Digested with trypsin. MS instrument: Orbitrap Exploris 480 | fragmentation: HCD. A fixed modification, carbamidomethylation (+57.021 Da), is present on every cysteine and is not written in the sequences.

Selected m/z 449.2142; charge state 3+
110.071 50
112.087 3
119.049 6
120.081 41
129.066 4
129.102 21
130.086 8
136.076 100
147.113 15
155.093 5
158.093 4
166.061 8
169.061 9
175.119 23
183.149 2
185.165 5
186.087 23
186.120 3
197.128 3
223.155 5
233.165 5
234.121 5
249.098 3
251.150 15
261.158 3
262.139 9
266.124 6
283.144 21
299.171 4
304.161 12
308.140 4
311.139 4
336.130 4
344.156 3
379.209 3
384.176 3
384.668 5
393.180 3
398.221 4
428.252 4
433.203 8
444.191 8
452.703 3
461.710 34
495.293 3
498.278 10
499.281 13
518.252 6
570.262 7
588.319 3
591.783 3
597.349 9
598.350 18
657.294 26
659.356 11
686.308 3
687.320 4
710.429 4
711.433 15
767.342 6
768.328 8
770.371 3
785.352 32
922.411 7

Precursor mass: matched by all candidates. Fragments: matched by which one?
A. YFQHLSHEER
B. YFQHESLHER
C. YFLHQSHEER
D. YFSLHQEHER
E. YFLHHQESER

The answer is C, YFLHQSHEER. Totals of matched b and y ions: 9 for A, 6 for B, 12 for C, 6 for D and 9 for E.

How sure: confident
Ion assignments: {"110.071": "immonium H", "112.087": "immonium R-NH3", "120.081": "immonium F", "136.076": "immonium Y", "158.093": "y1-NH3", "175.119": "y1", "223.155": "LH-CO internal", "233.165": "FL-CO internal", "251.150": "LH internal", "261.158": "FL internal", "266.124": "HQ internal", "283.144": "a2", "304.161": "y2", "308.140": "y7+++", "311.139": "b2", "379.209": "LHQ internal", "384.176": "y6-H2O++", "384.668": "y6-NH3++", "393.180": "y6++", "398.221": "FLH internal", "433.203": "y3", "452.703": "y7-H2O++", "461.710": "y7++", "518.252": "y8++", "570.262": "y4", "591.783": "y9++", "657.294": "y5", "767.342": "y6-H2O", "768.328": "y6-NH3", "785.352": "y6", "922.411": "y7"}